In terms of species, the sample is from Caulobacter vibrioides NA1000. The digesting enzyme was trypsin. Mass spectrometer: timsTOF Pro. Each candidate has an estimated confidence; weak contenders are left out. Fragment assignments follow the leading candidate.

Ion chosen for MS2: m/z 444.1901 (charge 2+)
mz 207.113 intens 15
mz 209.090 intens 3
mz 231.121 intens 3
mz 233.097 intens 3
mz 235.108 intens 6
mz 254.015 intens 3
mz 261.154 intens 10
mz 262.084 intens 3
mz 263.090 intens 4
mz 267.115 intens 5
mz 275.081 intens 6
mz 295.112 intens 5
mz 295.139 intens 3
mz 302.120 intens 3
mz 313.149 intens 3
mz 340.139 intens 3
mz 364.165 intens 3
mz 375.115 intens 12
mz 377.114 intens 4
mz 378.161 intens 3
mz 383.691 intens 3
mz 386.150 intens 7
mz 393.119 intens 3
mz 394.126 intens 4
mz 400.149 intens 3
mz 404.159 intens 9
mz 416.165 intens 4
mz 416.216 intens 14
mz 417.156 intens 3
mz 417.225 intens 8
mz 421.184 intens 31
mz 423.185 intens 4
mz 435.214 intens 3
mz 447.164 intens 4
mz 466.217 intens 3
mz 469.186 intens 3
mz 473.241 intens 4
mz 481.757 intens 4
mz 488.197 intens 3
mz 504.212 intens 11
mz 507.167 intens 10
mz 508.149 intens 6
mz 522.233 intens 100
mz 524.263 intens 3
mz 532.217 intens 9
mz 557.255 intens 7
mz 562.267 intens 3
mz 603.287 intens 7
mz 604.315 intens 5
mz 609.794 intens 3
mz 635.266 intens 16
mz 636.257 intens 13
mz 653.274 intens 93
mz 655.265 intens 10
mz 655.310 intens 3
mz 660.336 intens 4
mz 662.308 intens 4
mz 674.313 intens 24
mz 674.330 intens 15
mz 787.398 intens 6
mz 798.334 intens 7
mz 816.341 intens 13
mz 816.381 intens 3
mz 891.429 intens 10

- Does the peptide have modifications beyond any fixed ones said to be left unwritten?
  Yes, record carbamidomethylation on C5.

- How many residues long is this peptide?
  Residues: 7.

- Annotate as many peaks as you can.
  261.154 y2; 421.184 y3; 522.233 y4; 653.274 y5; 816.341 y6; 235.108 b2; 404.159 y3-17; 635.266 y5-18; 636.257 y5-17; 798.334 y6-18; 207.113 a2; 233.097 MT internal; 262.084 TC[+57.0215] internal; 267.115 YM-28 internal; 275.081 C[+57.0215]N internal; 295.112 YM internal; 507.167 MTC[+57.0215]N internal

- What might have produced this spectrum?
  1) AYMTC[+57.0215]NK: near certain

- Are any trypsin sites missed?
  None present.

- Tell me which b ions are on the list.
  b2.